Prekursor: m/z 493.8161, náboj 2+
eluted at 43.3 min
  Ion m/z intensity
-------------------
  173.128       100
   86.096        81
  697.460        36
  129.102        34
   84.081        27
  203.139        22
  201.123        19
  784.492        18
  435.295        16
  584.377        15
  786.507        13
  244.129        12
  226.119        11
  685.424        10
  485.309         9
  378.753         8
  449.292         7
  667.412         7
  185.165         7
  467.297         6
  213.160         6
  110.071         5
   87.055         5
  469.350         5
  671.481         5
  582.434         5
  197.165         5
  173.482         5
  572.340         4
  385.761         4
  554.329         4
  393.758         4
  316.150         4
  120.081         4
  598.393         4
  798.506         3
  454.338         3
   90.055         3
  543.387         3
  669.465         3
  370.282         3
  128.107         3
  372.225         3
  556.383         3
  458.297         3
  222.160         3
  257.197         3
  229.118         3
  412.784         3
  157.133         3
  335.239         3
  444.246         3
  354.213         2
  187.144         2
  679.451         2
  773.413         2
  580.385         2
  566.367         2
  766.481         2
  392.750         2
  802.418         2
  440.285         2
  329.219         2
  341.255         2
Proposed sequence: SLDKKLVLA (99%)
Molecular formula: C45H83N11O13
Calculated mass: 985.6172 Da
Precursor mass error: +0.5 ppm
Intensity explained: 66%
Protein: A-kinase anchor protein 13 (AKAP13, Q12802)
Location: 131-139
Peak labels: a2 at 173.128 | immonium L/I at 86.096 | immonium K-NH3 at 84.081 | y2 at 203.139 | b2 at 201.123 | b7 at 784.492 | y7 at 786.507 | internal DK at 244.129 | b6 at 685.424 | internal LDKK at 485.309 | b8 2+ at 449.292 | b6-H2O at 667.412 | internal LV-CO at 185.165 | internal LV at 213.160 | internal KKLV at 469.350 | y6 at 671.481 | b5 at 572.340 | b5-H2O at 554.329 | y7 2+ at 393.758 | b3 at 316.150 | internal KLVL at 454.338 | y1 at 90.055 | y5 at 543.387 | internal KKL at 370.282 | internal DKK at 372.225 | internal KK at 257.197 | internal LD at 229.118 | b4 at 444.246 | b7-H2O at 766.481 | b7 2+ at 392.750 | b8-H2O 2+ at 440.285 | internal KLV at 341.255

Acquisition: The biological source of the sample is Homo sapiens. Sample details: run type: fraction series; strain: SK-N-MC expressing HLA-A*02:01; material: cells; health: Ewing sarcoma; treatment: interferon gamma; dose: 100 IU/mL; time: 24 h; extract: HLA class I peptides (bb7.2 immunoprecipitation); fraction: 8. Protease: none. Acquisition: HCD on Orbitrap Fusion.